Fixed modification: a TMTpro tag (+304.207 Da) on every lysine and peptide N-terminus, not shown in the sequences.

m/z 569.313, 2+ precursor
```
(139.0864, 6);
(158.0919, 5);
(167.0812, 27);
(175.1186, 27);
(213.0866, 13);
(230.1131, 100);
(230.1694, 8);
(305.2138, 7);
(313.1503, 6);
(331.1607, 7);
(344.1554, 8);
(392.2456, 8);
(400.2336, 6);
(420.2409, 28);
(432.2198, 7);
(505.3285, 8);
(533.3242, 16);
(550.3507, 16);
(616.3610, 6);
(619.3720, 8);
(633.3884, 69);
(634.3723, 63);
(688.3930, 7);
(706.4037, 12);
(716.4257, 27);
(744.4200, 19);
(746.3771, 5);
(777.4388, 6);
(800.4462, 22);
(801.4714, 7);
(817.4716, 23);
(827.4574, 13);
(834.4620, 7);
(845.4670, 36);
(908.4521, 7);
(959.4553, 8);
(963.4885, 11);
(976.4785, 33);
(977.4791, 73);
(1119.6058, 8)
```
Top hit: SLNSAGER (prob. 99%)
Molecular formula: C40[13C]7H81N13[15N]2O17
Bond coverage: 7 of 7
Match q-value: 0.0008
Species: Mus musculus
Residues the ladder does not order: none
Ion assignments: 158.0919 -> y1-NH3 | 175.1186 -> y1 | 305.2138 -> whole tag | 344.1554 -> y3-NH3 | 392.2456 -> b1 | 432.2198 -> y4 | 505.3285 -> b2 | 619.3720 -> b3 | 688.3930 -> b4-H2O | 706.4037 -> b4 | 746.3771 -> y7 | 777.4388 -> b5 | 834.4620 -> b6

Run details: The specimen is from Mus musculus. Protein digestion was performed with trypsin. Spectrometer: Orbitrap Fusion Lumos.